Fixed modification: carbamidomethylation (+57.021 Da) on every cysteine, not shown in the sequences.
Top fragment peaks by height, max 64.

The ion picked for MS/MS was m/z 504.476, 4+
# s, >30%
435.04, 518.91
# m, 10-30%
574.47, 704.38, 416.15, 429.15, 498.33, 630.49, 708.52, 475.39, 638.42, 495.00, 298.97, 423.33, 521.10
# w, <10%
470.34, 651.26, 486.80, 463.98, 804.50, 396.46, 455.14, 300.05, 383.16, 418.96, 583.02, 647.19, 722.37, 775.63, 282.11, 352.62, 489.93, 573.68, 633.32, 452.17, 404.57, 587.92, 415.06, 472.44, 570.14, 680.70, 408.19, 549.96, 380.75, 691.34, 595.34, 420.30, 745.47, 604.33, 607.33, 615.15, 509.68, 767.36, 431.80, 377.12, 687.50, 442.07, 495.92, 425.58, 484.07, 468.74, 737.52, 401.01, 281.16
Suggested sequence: TAYEDAAEQSSASPHSHAR [99%]
Mods: none
Chemical formula: C82H123N27O33
Calculated mass: 2013.8777 Da
Intensity explained: 21%
Backbone bonds with an ion: 10 of 18
Precursor neutral mass: 2013.875 Da
Order taken from the database: T1-A6, S11-A12, H17-R19
Interpreted peaks: 518.91: y10++; 704.38: y6+; 475.39: y9++; 470.34: y4+; 651.26: b6+; 396.46: y7++; 383.16: y3+; 583.02: y11++; 647.19: y12++ or b13-H2O++; 722.37: b7+; 607.33: y5+

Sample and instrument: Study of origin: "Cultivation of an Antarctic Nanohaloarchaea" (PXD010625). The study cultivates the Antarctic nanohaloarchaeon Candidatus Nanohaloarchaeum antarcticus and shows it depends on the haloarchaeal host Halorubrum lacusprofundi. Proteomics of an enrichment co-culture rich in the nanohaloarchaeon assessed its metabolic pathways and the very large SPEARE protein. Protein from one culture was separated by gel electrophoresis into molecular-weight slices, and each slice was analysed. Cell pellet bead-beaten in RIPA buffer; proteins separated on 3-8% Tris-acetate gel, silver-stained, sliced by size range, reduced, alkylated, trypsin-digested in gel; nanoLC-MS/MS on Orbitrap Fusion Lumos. Experimental condition: run type: fraction series; organism: Candidatus Nanohaloarchaeum antarcticus with Halorubrum lacusprofundi (enrichment co-culture); material: cells (whole cell protein extract); extract: SDS-PAGE gel slice, in-gel trypsin digest; fraction: gel slice 95-175 kDa. The peptides result from digestion with trypsin. Data acquired on Orbitrap Fusion Lumos. Fragment m/z values are accurate only to about 0.5.